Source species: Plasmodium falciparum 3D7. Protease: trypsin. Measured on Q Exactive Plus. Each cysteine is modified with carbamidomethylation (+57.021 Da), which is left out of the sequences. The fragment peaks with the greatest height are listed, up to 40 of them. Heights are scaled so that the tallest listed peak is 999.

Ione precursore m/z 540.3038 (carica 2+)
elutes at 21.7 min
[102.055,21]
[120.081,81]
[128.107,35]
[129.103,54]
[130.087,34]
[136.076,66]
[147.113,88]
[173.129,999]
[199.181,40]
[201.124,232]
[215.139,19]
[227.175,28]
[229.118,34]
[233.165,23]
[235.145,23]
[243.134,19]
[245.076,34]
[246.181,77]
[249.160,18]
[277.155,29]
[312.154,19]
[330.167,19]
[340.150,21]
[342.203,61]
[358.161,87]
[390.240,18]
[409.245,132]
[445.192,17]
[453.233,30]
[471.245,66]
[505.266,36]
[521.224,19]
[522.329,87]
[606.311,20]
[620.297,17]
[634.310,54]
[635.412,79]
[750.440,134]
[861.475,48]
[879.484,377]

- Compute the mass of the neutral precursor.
  (m/z − 1.00728) × 2 = 1078.593 Da.

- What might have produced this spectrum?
  SLEDILYVK
Estimated probability: 99%

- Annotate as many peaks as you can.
    147.113 y(1)
  246.181 y(2)
  409.245 y(3)
  522.329 y(4)
  635.412 y(5)
  750.440 y(6)
  879.484 y(7)
  201.124 b(2)
  330.167 b(3)
  445.192 b(4)
  129.103 y(1)-H2O
  130.087 y(1)-NH3
  861.475 y(7)-H2O
  312.154 b(3)-H2O
  173.129 a(2)
  199.181 internal IL-CO
  215.139 internal LE-CO
  227.175 internal IL
  229.118 internal DI
  243.134 internal LE
  245.076 internal ED
  249.160 internal LY-CO
  277.155 internal LY
  340.150 internal LED-H2O
  342.203 internal DIL
  358.161 internal LED
  390.240 internal ILY
  471.245 internal LEDI
  505.266 internal DILY
  102.055 imm E
  136.076 imm Y

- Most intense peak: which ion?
  The ion a(2) gives the peak at m/z 173.129; it corresponds to the first 2 residues (SL), charge 1+, minus CO.

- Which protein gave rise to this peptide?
  V-type proton ATPase subunit (PF3D7_1464700, Q8IKJ0), residues 316 to 324.

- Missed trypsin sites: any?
  No.